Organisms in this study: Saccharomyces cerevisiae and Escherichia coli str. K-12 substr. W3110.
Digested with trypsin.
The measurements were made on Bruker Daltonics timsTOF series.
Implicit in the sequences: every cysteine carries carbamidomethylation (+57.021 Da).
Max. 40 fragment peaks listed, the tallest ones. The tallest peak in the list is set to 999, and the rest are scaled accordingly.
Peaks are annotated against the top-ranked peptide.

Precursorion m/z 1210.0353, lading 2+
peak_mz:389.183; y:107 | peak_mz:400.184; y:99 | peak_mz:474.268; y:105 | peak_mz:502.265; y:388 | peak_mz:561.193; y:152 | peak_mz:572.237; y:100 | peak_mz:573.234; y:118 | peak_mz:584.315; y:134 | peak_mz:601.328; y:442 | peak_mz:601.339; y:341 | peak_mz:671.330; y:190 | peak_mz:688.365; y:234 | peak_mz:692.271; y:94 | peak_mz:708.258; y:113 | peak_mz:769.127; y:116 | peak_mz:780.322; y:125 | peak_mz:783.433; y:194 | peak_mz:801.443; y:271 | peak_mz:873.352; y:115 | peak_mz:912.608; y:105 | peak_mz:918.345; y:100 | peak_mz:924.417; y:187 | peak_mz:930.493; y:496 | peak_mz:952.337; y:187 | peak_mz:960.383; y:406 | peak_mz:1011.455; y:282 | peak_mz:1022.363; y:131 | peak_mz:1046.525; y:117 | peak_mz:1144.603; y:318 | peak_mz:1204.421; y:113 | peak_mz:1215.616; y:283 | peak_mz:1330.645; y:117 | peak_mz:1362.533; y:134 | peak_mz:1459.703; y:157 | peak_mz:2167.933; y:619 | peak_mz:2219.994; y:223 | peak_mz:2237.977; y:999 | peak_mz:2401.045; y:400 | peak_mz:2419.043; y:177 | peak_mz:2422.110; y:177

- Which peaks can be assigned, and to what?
  400.184 y3
572.237 y5
873.352 y7
960.383 y8
1204.421 y10
389.183 b3
502.265 b4
601.339 b5
688.365 b6
801.443 b7
930.493 b8
1215.616 b11
1330.645 b12
1459.703 b13
2237.977 b20
584.315 b5-NH3
671.330 b6-NH3
783.433 b7-H2O
2219.994 b20-H2O
474.268 a4
2419.043 parent

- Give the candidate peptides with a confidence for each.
  QYPIVSIEDGLDESDWDGFAY
Reliability: 0.99
Alternatives: none

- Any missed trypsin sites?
  Zero missed sites.

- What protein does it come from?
  Enolase (eno, P0A6Q1, Escherichia coli), residues 283 to 303.

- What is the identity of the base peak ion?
  The peak at m/z 2237.977 comes from b20, that is, the first 20 residues (QYPIVSIEDGLDESDWDGFA), charge 1+.

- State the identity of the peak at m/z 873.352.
  m/z: 873.352 | Ion: y7 | Description: the last 7 residues (DWDGFAY), charge 1+